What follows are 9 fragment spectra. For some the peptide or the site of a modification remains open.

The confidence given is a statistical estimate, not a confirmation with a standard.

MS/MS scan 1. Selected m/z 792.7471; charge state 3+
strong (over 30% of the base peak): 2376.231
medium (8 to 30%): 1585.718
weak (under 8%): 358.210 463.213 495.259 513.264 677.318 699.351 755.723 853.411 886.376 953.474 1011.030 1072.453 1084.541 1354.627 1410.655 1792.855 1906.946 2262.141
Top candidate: IPFLLSGTSYK(+86.04)DLM(+15.99)PHDLAR
Match probability: 35%
Peaks accounted for:
m/z 358.210: b3
m/z 853.411: y14(2+)
m/z 953.474: y16(2+)
m/z 1792.855: y15
m/z 2376.231: precursor

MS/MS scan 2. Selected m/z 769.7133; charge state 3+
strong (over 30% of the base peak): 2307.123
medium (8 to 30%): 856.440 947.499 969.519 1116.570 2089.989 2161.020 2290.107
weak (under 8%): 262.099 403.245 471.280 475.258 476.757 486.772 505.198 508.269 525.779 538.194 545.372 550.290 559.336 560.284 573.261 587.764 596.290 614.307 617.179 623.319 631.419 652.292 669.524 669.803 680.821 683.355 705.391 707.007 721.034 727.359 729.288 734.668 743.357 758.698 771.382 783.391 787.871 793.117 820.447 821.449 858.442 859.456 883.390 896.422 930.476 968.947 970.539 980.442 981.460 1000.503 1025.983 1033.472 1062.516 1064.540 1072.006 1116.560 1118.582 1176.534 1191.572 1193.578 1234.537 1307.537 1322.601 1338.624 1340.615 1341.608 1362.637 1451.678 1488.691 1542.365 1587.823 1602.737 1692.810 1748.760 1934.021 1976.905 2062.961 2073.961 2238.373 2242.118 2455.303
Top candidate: KLEEDQIIM(+15.99)EDQNC(+57.02)K(+86.04)LAK
Match probability: 75%
Other contenders: KLEEDQIIM(+15.99)EDQNC(+57.02)KLAK(+86.04) (5%)
Peaks accounted for under the best match:
m/z 476.757: b8-17(2+)
m/z 505.198: int. IM(+15.99)ED
m/z 545.372: y4
m/z 587.764: y9-17(2+)
m/z 596.290: y9(2+)
m/z 614.307: b10-18(2+)
m/z 669.803: y10(2+)
m/z 680.821: b11(2+)
m/z 705.391: y5
m/z 743.357: b6
m/z 856.440: b7
m/z 930.476: y7-17
m/z 947.499: y7
m/z 968.947: y15(2+)
m/z 969.519: b8
m/z 980.442: b15-17(2+)
m/z 1033.472: y16(2+)
m/z 1062.516: y8
m/z 1072.006: b17-18(2+)
m/z 1116.560: b9
m/z 1191.572: y9
m/z 1338.624: y10
m/z 1451.678: y11
m/z 1488.691: b12
m/z 1602.737: b13
m/z 1692.810: y13
m/z 1976.905: b15
m/z 2089.989: b16
m/z 2161.020: b17
m/z 2307.123: precursor

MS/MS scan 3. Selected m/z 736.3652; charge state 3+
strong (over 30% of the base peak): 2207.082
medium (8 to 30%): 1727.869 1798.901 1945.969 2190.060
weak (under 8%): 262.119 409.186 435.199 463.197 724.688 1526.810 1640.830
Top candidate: FNFASDVIDHWASVEK(+86.04)AGK
Match probability: 35%
Peaks accounted for:
m/z 262.119: b2
m/z 409.186: b3
m/z 463.197: b4-17
m/z 1640.830: y14
m/z 1727.869: y15
m/z 1798.901: y16
m/z 1945.969: y17
m/z 2207.082: precursor

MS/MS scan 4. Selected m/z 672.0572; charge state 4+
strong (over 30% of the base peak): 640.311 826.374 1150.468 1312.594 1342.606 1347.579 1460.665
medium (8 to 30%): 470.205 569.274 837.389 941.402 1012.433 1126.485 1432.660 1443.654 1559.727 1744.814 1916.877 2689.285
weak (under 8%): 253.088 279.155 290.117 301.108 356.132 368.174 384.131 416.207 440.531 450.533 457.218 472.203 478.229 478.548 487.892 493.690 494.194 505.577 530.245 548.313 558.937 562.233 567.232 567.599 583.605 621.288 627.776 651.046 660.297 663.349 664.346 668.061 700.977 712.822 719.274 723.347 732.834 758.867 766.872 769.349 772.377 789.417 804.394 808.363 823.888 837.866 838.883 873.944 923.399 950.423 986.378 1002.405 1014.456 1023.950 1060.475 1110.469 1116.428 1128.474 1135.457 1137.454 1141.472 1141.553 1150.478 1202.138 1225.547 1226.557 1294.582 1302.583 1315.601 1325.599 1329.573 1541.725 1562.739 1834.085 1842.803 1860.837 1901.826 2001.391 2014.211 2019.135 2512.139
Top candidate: HMN(+0.98)GYGSHTFK(+86.04)LVNADGEAVYC(+57.02)K
Match probability: 40%
Peaks accounted for:
m/z 290.117: y2-17
m/z 356.132: a3
m/z 384.131: b3
m/z 470.205: y3
m/z 493.690: b9(2+)
m/z 567.232: b10(2+)
m/z 569.274: y4
m/z 640.311: y5
m/z 769.349: y6
m/z 808.363: y7-18
m/z 826.374: y7
m/z 837.389: b14(2+)
m/z 923.399: y8-18
m/z 941.402: y8
m/z 950.423: b17-17(2+)
m/z 986.378: b9
m/z 1012.433: y9
m/z 1014.456: b18-18(2+)
m/z 1116.428: b10-17
m/z 1126.485: y10
m/z 1225.547: y11
m/z 1226.557: y11 iso1
m/z 1329.573: b11-18
m/z 1347.579: b11
m/z 1432.660: a12
m/z 1443.654: b12-17
m/z 1460.665: b12
m/z 1541.725: b13-18
m/z 1559.727: b13
m/z 1744.814: b15
m/z 1842.803: b16-17
m/z 1916.877: b17

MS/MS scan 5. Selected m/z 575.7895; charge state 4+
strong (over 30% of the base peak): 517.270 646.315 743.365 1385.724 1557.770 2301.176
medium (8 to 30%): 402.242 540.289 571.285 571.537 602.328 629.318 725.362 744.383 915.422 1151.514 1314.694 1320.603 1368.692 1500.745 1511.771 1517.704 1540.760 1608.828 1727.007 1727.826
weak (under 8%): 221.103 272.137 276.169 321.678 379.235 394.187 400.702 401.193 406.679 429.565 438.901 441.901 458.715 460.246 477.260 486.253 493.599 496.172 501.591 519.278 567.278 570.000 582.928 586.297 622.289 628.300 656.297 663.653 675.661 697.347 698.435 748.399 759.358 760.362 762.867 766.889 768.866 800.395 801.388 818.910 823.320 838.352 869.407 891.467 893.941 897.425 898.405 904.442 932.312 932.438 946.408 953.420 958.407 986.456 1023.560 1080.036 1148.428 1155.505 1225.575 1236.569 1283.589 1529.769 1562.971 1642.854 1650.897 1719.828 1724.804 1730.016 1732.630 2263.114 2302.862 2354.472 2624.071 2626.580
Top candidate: KFPGIK(+86.04)HEYQAN(+0.98)GPEDLNR
Match probability: 75%
Peaks accounted for:
m/z 272.137: y2-17
m/z 276.169: b2
m/z 379.235: b6(2+)
m/z 400.702: y7(2+)
m/z 402.242: y3
m/z 438.901: b10(3+)
m/z 517.270: y4
m/z 571.285: precursor-18(4+)
m/z 571.537: precursor-17(4+)
m/z 628.300: y5-18
m/z 646.315: y5
m/z 675.661: y17(3+)
m/z 725.362: y6-18
m/z 743.365: y6
m/z 748.399: int. PGIK(+86.04)HE
m/z 800.395: y7
m/z 818.910: b14-18(2+)
m/z 898.405: y8-17
m/z 915.422: y8
m/z 986.456: y9
m/z 1023.560: b8
m/z 1314.694: b10
m/z 1368.692: b11-17
m/z 1385.724: b11
m/z 1500.745: b12
m/z 1529.769: a13
m/z 1540.760: b13-17
m/z 1557.770: b13

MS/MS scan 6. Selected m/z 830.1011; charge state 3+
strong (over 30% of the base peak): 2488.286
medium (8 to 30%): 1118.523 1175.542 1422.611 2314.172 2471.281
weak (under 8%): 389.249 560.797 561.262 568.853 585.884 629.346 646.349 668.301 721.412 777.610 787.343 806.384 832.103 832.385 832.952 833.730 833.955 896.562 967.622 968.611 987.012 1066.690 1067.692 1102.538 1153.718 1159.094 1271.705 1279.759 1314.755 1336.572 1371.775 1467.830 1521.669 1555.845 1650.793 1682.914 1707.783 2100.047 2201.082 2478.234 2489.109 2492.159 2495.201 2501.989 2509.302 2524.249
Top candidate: K(+72.02)LVKEIIAVSC(+57.02)GPSQC(+57.02)QETIR
Match probability: 50%
Other contenders: KLVK(+72.02)EIIAVSC(+57.02)GPSQC(+57.02)QETIR (40%)
Peaks accounted for under the best match:
m/z 389.249: y3
m/z 568.853: b10-17(2+)
m/z 646.349: y5
m/z 668.301: y11(2+)
m/z 806.384: y6
m/z 832.952: b15-18(2+)
m/z 967.622: b8
m/z 1066.690: b9
m/z 1118.523: y9
m/z 1153.718: b10
m/z 1175.542: y10
m/z 1422.611: y12
m/z 1467.830: b13
m/z 1521.669: y13
m/z 1682.914: b15
m/z 2100.047: b18
m/z 2201.082: b19
m/z 2314.172: b20
m/z 2488.286: precursor

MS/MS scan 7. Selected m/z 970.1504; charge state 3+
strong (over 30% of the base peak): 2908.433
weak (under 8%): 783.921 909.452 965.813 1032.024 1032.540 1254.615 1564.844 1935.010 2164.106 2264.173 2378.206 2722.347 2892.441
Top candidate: SVTNEDVTQEQLGGAK(+86.04)THTTVSGVAHR
Match probability: 30%
Peaks accounted for:
m/z 1032.024: y19(2+)
m/z 1254.615: b24-18(2+)
m/z 1564.844: y15
m/z 1935.010: y18
m/z 2164.106: y20
m/z 2378.206: y22
m/z 2722.347: y25
m/z 2908.433: precursor

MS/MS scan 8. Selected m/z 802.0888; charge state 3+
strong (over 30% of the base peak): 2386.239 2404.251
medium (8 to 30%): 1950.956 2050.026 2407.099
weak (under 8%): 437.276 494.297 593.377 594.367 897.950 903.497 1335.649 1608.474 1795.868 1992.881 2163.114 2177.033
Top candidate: QLIVGVNK(+114.04)MDSTEPPYSQKR
Match probability: 20%
Other contenders: QLIVGVNKMDSTEPPYSQK(+114.04)R (15%)
Peaks accounted for under the best match:
m/z 437.276: b4-17
m/z 494.297: b5-17
m/z 593.377: b6-17
m/z 1950.956: y16
m/z 2050.026: y17
m/z 2163.114: y18

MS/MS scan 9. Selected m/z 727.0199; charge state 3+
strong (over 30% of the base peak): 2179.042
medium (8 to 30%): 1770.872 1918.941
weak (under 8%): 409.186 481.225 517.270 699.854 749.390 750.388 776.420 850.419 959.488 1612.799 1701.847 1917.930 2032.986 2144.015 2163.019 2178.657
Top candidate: FNFASDVIDHWASVEK(+58.01)AGK
Match probability: 35%
Peaks accounted for:
m/z 409.186: b3
m/z 517.270: y9(2+)
m/z 699.854: y12(2+)
m/z 749.390: y13(2+)
m/z 776.420: y7
m/z 850.419: y15(2+)
m/z 1612.799: y14
m/z 1770.872: y16
m/z 1917.930: y17
m/z 2179.042: precursor

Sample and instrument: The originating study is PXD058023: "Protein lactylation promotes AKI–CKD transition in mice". organism=Mus musculus. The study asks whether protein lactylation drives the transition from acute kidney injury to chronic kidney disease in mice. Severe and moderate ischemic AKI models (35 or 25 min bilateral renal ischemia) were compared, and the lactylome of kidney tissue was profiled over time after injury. Protein digestion was performed with trypsin. Spectra from timsTOF Pro. The software merged each recognised isotope cluster into one peak at charge 1.